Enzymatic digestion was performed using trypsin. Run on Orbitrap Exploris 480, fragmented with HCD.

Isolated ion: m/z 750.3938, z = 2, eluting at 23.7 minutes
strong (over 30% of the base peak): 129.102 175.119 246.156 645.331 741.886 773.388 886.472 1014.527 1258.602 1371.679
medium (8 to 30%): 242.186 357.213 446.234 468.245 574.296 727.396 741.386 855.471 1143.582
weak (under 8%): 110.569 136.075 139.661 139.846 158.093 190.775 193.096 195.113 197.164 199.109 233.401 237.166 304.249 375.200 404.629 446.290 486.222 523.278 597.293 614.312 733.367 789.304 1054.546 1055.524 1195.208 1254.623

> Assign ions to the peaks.
158.093 = y1-NH3 | 175.119 = y1 | 242.186 = b2 | 246.156 = y2 | 357.213 = b3 | 375.200 = y3 | 446.234 = y4 | 468.245 = b4-H2O | 486.222 = internal LDEQ | 574.296 = y5 | 597.293 = b5-NH3 | 614.312 = b5 | 645.331 = y6 | 727.396 = b6 | 741.386 = parent-H2O(2+) | 741.886 = parent-NH3(2+) | 773.388 = y7 | 886.472 = y8 | 1014.527 = y9 | 1054.546 = b9 | 1143.582 = y10 | 1254.623 = b11 | 1258.602 = y11 | 1371.679 = y12

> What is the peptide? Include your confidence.
KLDEQLQAQAEAR
Est. probability: 0.99

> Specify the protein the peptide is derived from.
Translation initiation factor 2 (Pden_1931, A1B3D0), residues 941 to 953.